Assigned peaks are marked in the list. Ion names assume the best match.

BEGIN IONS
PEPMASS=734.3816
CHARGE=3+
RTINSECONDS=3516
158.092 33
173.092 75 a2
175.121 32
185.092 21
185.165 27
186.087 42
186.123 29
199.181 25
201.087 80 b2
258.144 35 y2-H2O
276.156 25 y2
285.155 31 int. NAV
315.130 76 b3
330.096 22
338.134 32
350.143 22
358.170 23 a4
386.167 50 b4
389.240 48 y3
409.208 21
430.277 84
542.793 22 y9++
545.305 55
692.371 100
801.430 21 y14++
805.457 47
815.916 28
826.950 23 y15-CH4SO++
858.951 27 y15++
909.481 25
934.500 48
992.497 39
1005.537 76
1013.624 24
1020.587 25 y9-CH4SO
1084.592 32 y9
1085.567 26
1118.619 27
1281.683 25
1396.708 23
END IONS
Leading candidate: AENAVDFSGLIHQAM(ox)VILEK
Estimated confidence: fairly confident, 90%
PTMs: oxidation on M15
Precursor error: +1.4 ppm
Bond coverage: 8 of 19
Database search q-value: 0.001
Neutral mass: 2200.123 Da
Residues the ladder does not order: A1-E2, F7-I11, H12-I17, E19-K20

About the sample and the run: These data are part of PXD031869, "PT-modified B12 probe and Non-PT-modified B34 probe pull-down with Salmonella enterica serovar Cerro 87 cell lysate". The sample material stems from Salmonella enterica subsp. enterica serovar Cerro. Sample details: strain: Cerro 87; material: cell lysate pull-down; medium: LB; treatment: PT-modified DNA probe B12 pull-down. Proteins were cut into peptides with trypsin. Acquired on Q Exactive.